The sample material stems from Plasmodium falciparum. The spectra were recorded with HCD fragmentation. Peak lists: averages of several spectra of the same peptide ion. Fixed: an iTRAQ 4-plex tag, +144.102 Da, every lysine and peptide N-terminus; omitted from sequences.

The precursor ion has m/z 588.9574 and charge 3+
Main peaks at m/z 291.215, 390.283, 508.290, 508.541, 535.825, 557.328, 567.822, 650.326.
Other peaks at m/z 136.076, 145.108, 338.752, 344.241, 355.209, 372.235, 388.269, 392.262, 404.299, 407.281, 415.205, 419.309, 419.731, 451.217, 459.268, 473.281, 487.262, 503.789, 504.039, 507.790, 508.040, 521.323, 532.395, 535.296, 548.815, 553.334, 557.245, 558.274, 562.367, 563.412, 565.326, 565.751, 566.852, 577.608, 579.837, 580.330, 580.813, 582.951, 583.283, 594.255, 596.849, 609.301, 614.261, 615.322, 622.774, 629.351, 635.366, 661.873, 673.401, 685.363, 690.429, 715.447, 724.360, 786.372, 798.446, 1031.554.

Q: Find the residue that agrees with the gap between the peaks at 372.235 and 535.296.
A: A gap of 163.061 fits tyrosine (Y), residue mass 163.063.

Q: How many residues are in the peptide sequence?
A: Its length is 13 residues.

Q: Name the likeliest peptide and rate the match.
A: GGIYDHNNDNMVK
Chance of being right: 99%

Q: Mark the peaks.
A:
y1	291.215
y2	390.283
b5	650.326
parent-17^3+	583.283
cleaved tag	145.108
y4	635.366
b9^2+	565.751
a3	344.241
b9-17^2+	557.245
b7^2+	451.217
y3	521.323
b3	372.235
b4	535.296
parent-18^3+	582.951
b10-17^2+	614.261
b10^2+	622.774
imm. Y	136.076
y8^2+	558.274